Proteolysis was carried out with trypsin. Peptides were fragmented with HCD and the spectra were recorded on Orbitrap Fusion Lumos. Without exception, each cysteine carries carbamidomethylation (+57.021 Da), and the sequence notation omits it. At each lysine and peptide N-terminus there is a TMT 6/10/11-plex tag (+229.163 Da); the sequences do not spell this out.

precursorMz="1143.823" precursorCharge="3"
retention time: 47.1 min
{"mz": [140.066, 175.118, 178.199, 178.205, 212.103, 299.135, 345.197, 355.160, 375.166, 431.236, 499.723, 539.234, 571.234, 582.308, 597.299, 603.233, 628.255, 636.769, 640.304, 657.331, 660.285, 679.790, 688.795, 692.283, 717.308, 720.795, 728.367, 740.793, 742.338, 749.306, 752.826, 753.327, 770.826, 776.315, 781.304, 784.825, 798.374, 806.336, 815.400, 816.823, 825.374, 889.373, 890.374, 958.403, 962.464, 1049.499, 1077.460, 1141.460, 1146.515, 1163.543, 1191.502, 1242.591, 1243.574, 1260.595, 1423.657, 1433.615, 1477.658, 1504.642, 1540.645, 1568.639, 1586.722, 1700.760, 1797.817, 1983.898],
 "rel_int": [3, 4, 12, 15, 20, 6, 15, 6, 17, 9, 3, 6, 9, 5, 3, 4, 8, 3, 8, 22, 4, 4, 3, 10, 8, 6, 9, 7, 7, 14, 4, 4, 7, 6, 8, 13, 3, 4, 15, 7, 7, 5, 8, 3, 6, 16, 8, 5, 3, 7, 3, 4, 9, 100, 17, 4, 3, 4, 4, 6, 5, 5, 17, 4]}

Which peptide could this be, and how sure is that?
DGPM(+15.99)CM(+15.99)HDNQGGAPNYYPNSFSAPEQQR 99%

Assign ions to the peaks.
175.12 -> y1, 212.10 -> int PN, 299.14 -> int PNS, 345.20 -> b1, 355.16 -> int PEQ, 375.17 -> int PNY, 431.24 -> y3, 582.31 -> b4-CH4SO, 603.23 -> b8^2, 640.30 -> y5-NH3, 657.33 -> y5, 728.37 -> y6, 742.34 -> b5-CH4SO, 781.30 -> b12^2, 798.37 -> y7-NH3, 806.34 -> b5, 815.40 -> y7, 816.82 -> b13^2, 889.37 -> b6-CH4SO, 962.46 -> y8, 1049.50 -> y9, 1141.46 -> b8-CH4SO, 1146.52 -> y10-NH3, 1163.54 -> y10, 1242.59 -> y11-H2O, 1243.57 -> y11-NH3, 1260.60 -> y11, 1423.66 -> y12, 1568.64 -> b13-CH4SO, 1586.72 -> y13, 1700.76 -> y14, 1797.82 -> y15

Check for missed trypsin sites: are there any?
No.